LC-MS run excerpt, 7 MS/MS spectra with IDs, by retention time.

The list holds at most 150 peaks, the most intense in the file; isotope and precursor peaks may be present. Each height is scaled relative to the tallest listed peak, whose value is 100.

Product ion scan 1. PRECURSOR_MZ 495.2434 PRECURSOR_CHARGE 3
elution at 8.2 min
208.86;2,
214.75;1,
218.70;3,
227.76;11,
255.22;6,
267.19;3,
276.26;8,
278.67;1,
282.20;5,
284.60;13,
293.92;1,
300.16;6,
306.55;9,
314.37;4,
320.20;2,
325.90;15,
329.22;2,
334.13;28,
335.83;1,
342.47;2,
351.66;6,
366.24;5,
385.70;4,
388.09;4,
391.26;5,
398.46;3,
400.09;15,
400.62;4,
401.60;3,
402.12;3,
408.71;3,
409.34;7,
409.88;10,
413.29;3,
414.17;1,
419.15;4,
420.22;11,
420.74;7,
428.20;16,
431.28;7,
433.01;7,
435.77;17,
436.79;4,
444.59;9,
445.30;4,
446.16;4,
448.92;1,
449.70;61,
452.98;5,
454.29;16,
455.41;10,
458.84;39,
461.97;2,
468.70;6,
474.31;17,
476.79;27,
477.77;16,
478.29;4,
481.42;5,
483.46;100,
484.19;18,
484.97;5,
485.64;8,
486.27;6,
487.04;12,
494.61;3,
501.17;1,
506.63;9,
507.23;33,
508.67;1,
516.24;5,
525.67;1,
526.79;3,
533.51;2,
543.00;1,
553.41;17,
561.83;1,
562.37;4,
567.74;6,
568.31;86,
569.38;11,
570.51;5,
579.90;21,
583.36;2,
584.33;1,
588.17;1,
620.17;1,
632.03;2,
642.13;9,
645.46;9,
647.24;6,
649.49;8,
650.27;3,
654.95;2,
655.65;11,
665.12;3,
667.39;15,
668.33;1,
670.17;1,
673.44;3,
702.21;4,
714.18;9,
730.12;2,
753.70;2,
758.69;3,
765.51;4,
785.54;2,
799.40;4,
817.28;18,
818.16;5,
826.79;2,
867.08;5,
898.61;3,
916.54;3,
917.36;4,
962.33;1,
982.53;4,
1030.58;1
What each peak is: 227.76 [y4 2+] | 255.22 [y2] | 284.60 [y5 2+] | 334.13 [y6 2+] | 420.22 [y8 2+] | 449.70 [b10-H2O 2+] | 454.29 [y4] | 458.84 [b10 2+] | 487.04 [b5] | 507.23 [b11-H2O 2+ or b11-NH3 2+] | 568.31 [y5] | 569.38 [y5 isotope] | 579.90 [b12 2+] | 645.46 [b7] | 667.39 [y6] | 668.33 [y6 isotope] | 702.21 [b8] | 817.28 [b9] | 818.16 [b9 isotope] | 916.54 [b10]
Potential peptides: {"TKGEAGTGDVNQAVH": "very high, 99%"}
Mods: none
Observed mass: 1482.708 Da
Residues the ladder does not order: T1-A5, G6-T7, V14-H15

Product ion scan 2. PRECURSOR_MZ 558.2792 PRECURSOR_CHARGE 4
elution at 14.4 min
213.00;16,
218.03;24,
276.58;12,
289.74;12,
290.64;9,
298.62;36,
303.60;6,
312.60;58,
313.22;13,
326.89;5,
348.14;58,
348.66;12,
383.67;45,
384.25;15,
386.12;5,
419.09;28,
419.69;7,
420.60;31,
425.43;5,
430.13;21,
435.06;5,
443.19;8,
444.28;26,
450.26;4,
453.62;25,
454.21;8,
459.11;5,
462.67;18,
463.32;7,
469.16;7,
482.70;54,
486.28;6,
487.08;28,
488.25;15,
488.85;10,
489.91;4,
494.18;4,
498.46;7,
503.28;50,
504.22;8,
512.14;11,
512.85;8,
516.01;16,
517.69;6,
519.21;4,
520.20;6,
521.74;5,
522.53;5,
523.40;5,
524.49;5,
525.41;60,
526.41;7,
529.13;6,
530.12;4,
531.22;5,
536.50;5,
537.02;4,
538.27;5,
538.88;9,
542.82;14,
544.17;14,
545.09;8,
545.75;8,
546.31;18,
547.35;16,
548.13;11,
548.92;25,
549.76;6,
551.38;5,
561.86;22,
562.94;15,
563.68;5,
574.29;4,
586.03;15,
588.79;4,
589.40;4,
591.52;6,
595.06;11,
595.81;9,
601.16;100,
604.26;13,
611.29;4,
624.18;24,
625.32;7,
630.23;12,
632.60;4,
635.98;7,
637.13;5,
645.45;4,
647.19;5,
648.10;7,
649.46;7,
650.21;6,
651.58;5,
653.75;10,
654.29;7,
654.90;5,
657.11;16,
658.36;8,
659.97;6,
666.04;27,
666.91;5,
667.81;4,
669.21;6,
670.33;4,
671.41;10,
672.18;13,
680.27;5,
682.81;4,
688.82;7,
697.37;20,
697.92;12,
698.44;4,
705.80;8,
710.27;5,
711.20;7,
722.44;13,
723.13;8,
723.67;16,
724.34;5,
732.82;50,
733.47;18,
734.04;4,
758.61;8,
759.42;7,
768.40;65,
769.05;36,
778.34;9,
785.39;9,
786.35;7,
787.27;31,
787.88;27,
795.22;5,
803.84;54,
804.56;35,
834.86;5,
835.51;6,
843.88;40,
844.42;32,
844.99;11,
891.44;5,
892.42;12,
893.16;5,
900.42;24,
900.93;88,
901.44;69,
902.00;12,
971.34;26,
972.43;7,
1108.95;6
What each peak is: 218.03 [y2] | 312.60 [b5 2+] | 348.14 [b6 2+] | 383.67 [b7 2+] | 386.12 [b3] | 419.09 [b8 2+] | 420.60 [b12 3+] | 430.13 [y4] | 462.67 [b9 2+] | 482.70 [b14 3+] | 487.08 [b4] | 503.28 [b10-H2O 2+] | 512.14 [b10 2+] | 525.41 [b15 3+] | 544.17 [y5] | 561.86 [b11 2+] | 601.16 [b17 3+] | 604.26 [y11 2+] | 624.18 [b5] | 625.32 [b5 isotope] | 630.23 [b12 2+] | 653.75 [y12 2+ or y19 3+] | 657.11 [y6] | 697.37 [y13 2+] | 732.82 [y14 2+] | 768.40 [y15 2+] | 785.39 [y7] | 787.27 [b15 2+] | 803.84 [y16 2+] | 843.88 [b16 2+] | 900.42 [y8] | 900.93 [b17 2+] | 971.34 [y9] | 972.43 [y9 isotope]
Potential peptides: {"RDNTHAAASVVHADQLNPDAK": "very high, 99%"}
Mods: none
Observed mass: 2229.088 Da
Residues the ladder does not order: R1-N3, P18-D19, A20-K21

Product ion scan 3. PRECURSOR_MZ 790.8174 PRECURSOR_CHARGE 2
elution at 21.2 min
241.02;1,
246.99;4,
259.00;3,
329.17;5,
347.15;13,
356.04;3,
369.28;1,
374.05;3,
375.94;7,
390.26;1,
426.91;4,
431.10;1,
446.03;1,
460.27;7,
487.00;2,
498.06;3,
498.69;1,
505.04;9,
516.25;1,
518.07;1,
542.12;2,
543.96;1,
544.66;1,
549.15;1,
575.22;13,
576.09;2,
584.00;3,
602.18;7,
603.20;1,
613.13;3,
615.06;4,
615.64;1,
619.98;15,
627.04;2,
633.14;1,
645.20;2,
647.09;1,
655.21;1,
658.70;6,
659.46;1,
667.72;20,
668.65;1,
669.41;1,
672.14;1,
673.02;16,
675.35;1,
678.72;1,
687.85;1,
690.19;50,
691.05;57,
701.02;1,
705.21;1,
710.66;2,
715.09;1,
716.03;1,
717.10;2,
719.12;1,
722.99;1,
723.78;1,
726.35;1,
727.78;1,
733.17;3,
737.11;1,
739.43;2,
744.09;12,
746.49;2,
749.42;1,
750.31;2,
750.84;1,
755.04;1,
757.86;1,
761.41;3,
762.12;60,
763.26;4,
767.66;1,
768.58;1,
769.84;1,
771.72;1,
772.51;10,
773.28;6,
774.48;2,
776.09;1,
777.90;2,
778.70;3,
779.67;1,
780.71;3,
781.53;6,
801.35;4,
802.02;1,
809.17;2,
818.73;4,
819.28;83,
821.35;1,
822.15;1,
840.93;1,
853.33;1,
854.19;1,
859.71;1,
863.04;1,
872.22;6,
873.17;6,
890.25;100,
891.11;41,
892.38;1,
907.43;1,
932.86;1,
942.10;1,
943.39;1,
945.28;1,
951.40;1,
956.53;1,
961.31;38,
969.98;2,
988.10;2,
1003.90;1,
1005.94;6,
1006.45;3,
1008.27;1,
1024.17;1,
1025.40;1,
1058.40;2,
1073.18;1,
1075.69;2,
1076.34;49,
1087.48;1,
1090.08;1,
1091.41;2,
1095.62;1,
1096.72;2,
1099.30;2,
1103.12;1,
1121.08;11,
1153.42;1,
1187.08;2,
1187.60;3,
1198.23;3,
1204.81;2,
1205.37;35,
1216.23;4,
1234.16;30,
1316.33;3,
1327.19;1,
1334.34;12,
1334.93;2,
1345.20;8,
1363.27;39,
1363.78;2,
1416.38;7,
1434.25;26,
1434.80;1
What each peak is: 246.99 [b2] | 347.15 [y3] | 375.94 [b3] | 460.27 [y4] | 487.00 [b4-H2O] | 505.04 [b4] | 575.22 [y5] | 576.09 [y5 isotope] | 619.98 [b5] | 667.72 [y12 2+] | 673.02 [b6-H2O] | 690.19 [y6] | 691.05 [b6] | 733.17 [y13 2+] | 744.09 [b7-H2O] | 762.12 [b7] | 763.26 [b7 isotope] | 801.35 [y7-H2O] | 819.28 [y7] | 872.22 [y8-H2O] | 890.25 [y8] | 961.31 [y9] | 1058.40 [y10-H2O] | 1076.34 [y10] | 1121.08 [b10] | 1205.37 [y11] | 1216.23 [b11-H2O] | 1234.16 [b11] | 1316.33 [y12-H2O] | 1334.34 [y12] | 1345.20 [b12-H2O] | 1363.27 [b12] | 1416.38 [b13-H2O] | 1434.25 [b13]
Potential peptides: {"DMEEDAAEDDLEAK": "very high, 99%"}
Mods: none
Observed mass: 1579.620 Da
Residues the ladder does not order: none

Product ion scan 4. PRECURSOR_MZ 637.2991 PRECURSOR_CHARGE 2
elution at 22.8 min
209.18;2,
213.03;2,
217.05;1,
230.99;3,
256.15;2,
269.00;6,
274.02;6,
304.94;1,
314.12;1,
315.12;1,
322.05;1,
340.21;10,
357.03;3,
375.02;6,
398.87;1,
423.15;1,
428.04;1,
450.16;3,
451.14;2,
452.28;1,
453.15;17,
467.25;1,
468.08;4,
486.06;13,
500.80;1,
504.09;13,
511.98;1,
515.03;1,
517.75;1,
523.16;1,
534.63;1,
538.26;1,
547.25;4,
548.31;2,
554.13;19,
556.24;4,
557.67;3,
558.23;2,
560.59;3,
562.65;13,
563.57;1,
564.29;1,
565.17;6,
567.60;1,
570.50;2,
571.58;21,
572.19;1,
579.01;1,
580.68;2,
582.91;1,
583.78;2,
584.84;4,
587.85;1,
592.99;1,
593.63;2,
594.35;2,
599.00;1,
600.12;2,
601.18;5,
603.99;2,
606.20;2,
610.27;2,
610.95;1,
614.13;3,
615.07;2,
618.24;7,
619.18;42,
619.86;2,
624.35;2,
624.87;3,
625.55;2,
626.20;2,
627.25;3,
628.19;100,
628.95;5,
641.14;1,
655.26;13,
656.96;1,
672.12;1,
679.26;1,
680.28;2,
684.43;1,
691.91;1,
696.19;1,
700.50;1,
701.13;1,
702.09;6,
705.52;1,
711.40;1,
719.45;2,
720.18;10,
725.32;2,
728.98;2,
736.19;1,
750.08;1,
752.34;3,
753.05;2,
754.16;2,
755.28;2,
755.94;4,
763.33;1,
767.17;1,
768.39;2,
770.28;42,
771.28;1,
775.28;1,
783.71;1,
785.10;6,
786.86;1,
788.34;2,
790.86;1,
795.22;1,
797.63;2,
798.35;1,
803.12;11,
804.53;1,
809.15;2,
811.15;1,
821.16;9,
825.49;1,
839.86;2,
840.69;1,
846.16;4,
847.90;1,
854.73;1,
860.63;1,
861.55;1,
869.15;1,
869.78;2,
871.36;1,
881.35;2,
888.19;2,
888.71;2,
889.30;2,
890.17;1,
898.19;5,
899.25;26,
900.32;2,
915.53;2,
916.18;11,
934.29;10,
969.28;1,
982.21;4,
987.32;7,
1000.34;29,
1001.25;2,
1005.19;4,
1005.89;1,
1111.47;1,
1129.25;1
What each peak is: 269.00 [y2] | 274.02 [b3] | 340.21 [y3] | 357.03 [b4-H2O] | 375.02 [b4] | 450.16 [y8 2+] | 453.15 [y4] | 486.06 [b5-H2O] | 504.09 [b5] | 554.13 [y5] | 562.65 [b11-H2O 2+] | 565.17 [y10 2+] | 571.58 [b11 2+] | 593.63 [y11 2+] | 601.18 [b6-H2O] | 619.18 [b6] | 628.19 [p-H2O 2+] | 655.26 [y6] | 702.09 [b7-H2O] | 720.18 [b7] | 752.34 [y7-H2O] | 770.28 [y7] | 771.28 [y7 isotope] | 803.12 [b8-H2O] | 821.16 [b8] | 881.35 [y8-H2O] | 899.25 [y8] | 900.32 [y8 isotope] | 916.18 [b9-H2O] | 934.29 [b9] | 987.32 [b10-H2O] | 1000.34 [y9] | 1001.25 [y9 isotope] | 1005.19 [b10]
Potential peptides: {"SGETEDTTIAHL": "very high, 99%"}
Mods: none
Observed mass: 1272.584 Da
Residues the ladder does not order: none

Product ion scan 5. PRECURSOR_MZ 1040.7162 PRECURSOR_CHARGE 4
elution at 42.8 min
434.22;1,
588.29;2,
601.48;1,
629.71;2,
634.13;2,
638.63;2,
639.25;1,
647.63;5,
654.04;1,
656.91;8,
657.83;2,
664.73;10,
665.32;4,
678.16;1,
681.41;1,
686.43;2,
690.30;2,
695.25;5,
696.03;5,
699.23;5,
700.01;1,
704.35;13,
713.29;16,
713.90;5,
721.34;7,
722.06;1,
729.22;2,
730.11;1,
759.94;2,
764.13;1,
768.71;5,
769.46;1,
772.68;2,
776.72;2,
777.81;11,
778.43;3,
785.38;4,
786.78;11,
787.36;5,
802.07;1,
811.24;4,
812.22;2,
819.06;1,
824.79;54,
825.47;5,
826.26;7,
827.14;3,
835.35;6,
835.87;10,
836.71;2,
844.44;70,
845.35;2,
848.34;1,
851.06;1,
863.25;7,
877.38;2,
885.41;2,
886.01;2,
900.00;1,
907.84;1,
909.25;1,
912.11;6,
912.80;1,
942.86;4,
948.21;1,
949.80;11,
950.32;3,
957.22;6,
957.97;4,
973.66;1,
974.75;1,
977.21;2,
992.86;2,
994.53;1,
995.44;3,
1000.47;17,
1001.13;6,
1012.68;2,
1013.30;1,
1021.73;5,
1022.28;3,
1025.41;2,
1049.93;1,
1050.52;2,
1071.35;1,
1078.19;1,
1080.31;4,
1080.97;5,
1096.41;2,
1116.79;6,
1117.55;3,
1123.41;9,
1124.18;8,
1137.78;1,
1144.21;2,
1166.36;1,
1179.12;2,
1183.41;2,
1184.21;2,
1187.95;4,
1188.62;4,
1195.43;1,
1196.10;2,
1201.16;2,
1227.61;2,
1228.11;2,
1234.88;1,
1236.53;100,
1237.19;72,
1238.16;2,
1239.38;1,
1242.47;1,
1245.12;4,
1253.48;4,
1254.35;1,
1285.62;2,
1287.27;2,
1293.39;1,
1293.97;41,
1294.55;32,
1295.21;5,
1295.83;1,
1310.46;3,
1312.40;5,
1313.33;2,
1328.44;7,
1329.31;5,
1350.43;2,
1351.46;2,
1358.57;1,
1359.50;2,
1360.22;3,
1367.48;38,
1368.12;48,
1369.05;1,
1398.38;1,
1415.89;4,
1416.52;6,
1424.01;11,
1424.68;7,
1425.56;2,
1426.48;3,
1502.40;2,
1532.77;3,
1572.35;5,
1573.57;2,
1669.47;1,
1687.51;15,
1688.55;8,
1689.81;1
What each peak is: 656.91 [b13 2+] | 664.73 [y11 2+] | 704.35 [b14-H2O 2+] | 713.29 [b14 2+] | 811.24 [b8] | 812.22 [b8 isotope] | 824.79 [y21 3+] | 835.87 [y14 2+] | 844.44 [b16 2+] | 949.80 [y24 3+] | 995.44 [b10] | 1000.47 [y17 2+] | 1096.41 [b11] | 1123.41 [y19 2+] | 1183.41 [b12] | 1236.53 [y21 2+] | 1245.12 [b23 2+] | 1293.97 [y22 2+] | 1328.44 [y11] | 1329.31 [y11 isotope] | 1367.48 [y23 2+] | 1424.01 [y24 2+] | 1687.51 [b16] | 1688.55 [b16 isotope]
Potential peptides: {"TEGIGTHDPSTSELFDPEFVDDVTQIPDEDTHAEMQR isolated at M+1": "very high, 99%"}
Mods: none
Observed mass: 4158.836 Da (M+1 peak)
Residues the ladder does not order: T1-D8, P9-S10, P17-E18, F19-V20, D21-V23, T24-I26, P27-R37

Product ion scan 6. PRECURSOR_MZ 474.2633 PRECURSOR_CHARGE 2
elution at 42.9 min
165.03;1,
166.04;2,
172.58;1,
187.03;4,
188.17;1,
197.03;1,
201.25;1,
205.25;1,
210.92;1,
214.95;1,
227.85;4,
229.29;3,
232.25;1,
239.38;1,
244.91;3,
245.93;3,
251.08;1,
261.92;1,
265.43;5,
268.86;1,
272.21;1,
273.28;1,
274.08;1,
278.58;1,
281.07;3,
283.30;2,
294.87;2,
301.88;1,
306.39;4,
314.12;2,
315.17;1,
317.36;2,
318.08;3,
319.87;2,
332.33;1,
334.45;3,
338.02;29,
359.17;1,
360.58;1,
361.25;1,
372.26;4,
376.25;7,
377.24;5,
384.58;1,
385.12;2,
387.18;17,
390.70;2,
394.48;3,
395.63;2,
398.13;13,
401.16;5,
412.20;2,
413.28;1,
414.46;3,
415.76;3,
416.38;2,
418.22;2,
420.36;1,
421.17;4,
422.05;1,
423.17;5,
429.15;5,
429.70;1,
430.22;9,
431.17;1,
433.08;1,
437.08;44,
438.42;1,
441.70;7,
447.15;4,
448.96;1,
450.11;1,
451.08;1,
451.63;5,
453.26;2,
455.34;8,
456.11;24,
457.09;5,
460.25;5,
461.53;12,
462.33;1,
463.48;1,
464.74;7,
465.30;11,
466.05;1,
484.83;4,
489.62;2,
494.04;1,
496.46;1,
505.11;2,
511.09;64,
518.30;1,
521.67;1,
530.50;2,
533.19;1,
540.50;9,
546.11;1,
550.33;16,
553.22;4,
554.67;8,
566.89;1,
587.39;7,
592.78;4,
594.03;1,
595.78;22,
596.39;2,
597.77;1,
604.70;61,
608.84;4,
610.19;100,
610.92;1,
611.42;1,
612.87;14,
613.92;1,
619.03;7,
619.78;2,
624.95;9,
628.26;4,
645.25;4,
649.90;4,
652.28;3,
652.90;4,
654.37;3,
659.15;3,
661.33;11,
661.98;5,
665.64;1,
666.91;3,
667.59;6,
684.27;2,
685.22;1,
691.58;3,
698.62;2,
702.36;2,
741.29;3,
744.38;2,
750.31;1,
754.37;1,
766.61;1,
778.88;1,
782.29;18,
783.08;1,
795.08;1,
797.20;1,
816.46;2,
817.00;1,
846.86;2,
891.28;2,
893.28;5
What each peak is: 166.04 [y1] | 281.07 [y2] | 338.02 [y3] | 398.13 [b4] | 437.08 [y4] | 465.30 [p-H2O 2+] | 511.09 [b5] | 550.33 [y5] | 610.19 [b6] | 645.25 [y6-H2O] | 782.29 [b8]
Potential peptides: {"VQGLLVGDF": "very high, 99%"}
Mods: none
Observed mass: 946.512 Da
Residues the ladder does not order: V1-L4

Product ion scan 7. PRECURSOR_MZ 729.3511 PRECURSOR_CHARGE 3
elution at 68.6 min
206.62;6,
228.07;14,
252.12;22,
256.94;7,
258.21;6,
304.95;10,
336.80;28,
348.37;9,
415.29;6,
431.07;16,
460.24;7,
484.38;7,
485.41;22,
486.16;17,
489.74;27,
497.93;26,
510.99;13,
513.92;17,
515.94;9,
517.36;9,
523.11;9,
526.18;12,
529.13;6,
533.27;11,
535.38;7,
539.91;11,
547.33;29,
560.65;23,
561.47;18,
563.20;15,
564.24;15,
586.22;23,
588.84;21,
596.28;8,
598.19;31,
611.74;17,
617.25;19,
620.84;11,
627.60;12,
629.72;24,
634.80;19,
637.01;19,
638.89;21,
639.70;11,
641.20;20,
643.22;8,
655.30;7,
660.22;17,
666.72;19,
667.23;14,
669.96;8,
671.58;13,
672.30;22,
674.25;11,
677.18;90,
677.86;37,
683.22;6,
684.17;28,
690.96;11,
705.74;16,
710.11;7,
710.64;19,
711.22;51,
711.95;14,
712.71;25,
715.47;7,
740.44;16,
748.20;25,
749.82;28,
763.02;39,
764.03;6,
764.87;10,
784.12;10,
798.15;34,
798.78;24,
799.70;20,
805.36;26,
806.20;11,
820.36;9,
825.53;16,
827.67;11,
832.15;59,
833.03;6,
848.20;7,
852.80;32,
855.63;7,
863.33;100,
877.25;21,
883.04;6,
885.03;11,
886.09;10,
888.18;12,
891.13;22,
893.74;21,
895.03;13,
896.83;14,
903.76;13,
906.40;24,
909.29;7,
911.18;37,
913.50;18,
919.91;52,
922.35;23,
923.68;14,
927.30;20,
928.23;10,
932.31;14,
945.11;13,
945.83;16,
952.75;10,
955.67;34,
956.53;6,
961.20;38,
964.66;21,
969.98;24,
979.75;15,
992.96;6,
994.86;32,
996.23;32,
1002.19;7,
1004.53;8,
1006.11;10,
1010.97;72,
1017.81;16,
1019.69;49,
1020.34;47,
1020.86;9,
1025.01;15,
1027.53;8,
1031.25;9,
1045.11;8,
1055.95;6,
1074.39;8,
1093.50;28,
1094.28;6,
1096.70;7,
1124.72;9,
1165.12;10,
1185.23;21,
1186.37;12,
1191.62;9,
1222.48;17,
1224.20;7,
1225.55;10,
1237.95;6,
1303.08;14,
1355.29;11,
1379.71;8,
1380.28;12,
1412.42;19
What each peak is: 460.24 [y4] | 547.33 [b10 2+] | 596.28 [y11 2+] | 660.22 [y6] | 677.18 [b12 2+] | 705.74 [b13 2+] | 710.11 [y13 2+] | 763.02 [b14 2+] | 798.78 [b15 2+] | 832.15 [y8] | 833.03 [y8 isotope] | 852.80 [y16 2+] | 863.33 [b16 2+] | 909.29 [y17-H2O 2+] | 919.91 [b17 2+] | 955.67 [b18 2+] | 961.20 [y9] | 1010.97 [b19-H2O 2+] | 1019.69 [b19 2+] | 1093.50 [b10]
Potential peptides: {"VHIMLDGEVVMEGDAELAEK isolated at M+1": "high, 90%"}
Mods: none
Observed mass: 2185.031 Da (M+1 peak)
Residues the ladder does not order: V1-M4, L5-G7, E8-V9

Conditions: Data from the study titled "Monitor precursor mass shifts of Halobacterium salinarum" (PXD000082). Species in the dataset: Halobacterium salinarum and Homo sapiens. The study monitors systematic precursor mass shifts in high-resolution LC-MS/MS proteomics data, using tryptic digests of Halobacterium salinarum NRC-1 lysates, including a gas vesicle-depleted lysate, and human lung adenocarcinoma cell line lysates. This run is a gas vesicle-depleted lysate of H. salinarum NRC-1. The sample: strain: NRC-1; material: gas vesicle-depleted cell lysate; medium: complex Halobacterium medium with trace metals (CM+). The digesting enzyme was trypsin. Setup: LTQ Orbitrap, CID. Expect fragment mass errors of up to 0.5 m/z.